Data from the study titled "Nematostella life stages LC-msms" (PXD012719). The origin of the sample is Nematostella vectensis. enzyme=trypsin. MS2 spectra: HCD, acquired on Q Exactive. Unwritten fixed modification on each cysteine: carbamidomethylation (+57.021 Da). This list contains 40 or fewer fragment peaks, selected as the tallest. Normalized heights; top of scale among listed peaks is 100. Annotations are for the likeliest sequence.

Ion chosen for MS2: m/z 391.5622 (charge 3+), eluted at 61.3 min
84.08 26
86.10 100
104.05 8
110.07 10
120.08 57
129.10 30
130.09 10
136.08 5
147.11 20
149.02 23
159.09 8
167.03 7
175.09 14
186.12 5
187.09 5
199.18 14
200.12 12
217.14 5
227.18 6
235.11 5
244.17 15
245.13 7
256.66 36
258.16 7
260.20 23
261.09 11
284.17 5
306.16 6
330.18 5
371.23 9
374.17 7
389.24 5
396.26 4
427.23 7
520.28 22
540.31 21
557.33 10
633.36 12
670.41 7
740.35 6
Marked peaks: 147.11 -> y1 | 260.20 -> y2 | 389.24 -> y3 | 520.28 -> y4 | 633.36 -> y5 | 330.18 -> b4 | 427.23 -> b5 | 540.31 -> b6 | 129.10 -> y1-H2O | 130.09 -> y1-NH3 | 371.23 -> y3-H2O | 186.12 -> int. GK | 199.18 -> int. IL-CO | 217.14 -> int. LM-CO | 227.18 -> int. IL | 245.13 -> int. LM | 261.09 -> int. ME | 374.17 -> int. LME | 396.26 -> int. KGPI | 84.08 -> immonium K-NH3 | 86.10 -> immonium L/I | 104.05 -> immonium M
ID: SGKGPILMELK (high)
Modified residues: none
Intensity explained: 60%
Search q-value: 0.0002
Organism: Nematostella vectensis
Neutral mass: 1171.665 Da